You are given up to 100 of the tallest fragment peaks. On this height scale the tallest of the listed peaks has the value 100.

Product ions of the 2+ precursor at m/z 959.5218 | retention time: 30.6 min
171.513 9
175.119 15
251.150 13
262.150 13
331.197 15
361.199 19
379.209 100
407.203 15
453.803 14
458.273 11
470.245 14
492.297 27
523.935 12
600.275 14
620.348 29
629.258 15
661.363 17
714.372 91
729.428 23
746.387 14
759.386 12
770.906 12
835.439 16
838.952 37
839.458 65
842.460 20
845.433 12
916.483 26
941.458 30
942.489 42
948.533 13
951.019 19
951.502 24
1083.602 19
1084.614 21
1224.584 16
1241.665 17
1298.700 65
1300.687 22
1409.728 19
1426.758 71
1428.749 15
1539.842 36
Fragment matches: 175.12 -> y1, 262.15 -> y2, 470.25 -> y4, 714.37 -> y6, 842.46 -> y7, 1083.60 -> y9, 1241.67 -> y11, 1298.70 -> y12, 1426.76 -> y13, 1539.84 -> y14, 838.95 -> y15(2+), 379.21 -> b3, 492.30 -> b4, 620.35 -> b5, 835.44 -> b8, 948.53 -> b9, 1409.73 -> y13-NH3, 361.20 -> b3-H2O, 746.39 -> b7-H2O, 951.02 -> prec-NH3(2+), 251.15 -> HL internal, 839.46 -> y15(2+) M+1, 1084.61 -> y9 M+1
Sequence: LQHLQGSALQKPFHASR (99%)
Chemical formula: C85H136N28O23
Calculated mass: 1917.0333 Da
Intensity explained: 68%
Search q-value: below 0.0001
Source protein: Coiled-coil domain-containing protein 22 (CCDC22, O60826)
Residues: 152-168
Species: Homo sapiens

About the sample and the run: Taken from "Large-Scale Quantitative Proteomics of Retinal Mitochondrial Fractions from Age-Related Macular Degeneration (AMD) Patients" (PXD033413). The sample derives from Homo sapiens. Protein cleavage by trypsin. The measurements were made on Orbitrap Fusion Lumos.